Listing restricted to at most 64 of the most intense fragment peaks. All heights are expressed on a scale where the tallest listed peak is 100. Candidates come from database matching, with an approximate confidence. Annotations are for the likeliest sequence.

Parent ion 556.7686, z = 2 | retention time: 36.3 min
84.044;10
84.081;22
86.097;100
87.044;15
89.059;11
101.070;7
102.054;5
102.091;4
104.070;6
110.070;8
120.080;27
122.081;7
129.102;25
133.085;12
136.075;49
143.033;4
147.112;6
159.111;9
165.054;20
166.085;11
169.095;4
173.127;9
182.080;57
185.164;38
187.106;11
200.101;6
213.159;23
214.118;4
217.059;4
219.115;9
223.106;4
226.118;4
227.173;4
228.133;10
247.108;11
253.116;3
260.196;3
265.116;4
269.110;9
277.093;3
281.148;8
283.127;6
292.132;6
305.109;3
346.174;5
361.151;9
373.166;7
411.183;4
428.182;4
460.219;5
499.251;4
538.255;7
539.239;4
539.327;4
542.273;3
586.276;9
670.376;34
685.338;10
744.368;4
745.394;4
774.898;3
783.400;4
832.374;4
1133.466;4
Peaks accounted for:
y1 182.080
y2 281.148
y3 428.182
b2 187.106
b4 373.166
b6 586.276
b7 685.338
b8 832.374
b2-H2O 169.095
a2 159.111
int(VM(ox)V) 346.174
int(NVM(ox)) 361.151
int(VNVM(ox)) 460.219
imm Y 136.075
Putative peptide: VSDAVNVM(ox)VY
Confidence: 0.99
Runners-up: none in contention
Elemental formula: C48H77N11O17S
Monoisotopic mass: 1111.5220 Da
Matched intensity: 26%
Neutral mass: 1111.523 Da
Order not shown by the fragments: V1-S2, D3-A4, V5-N6

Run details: The sample is from Homo sapiens. Experimental condition: material: kidney tumour tissue; clinical group: renal cell carcinoma; extract: HLA class I immunopeptides (W6/32 immunoprecipitation); fraction: 3. Enzyme field: none; sample not digested. Which instrument? Q Exactive HF.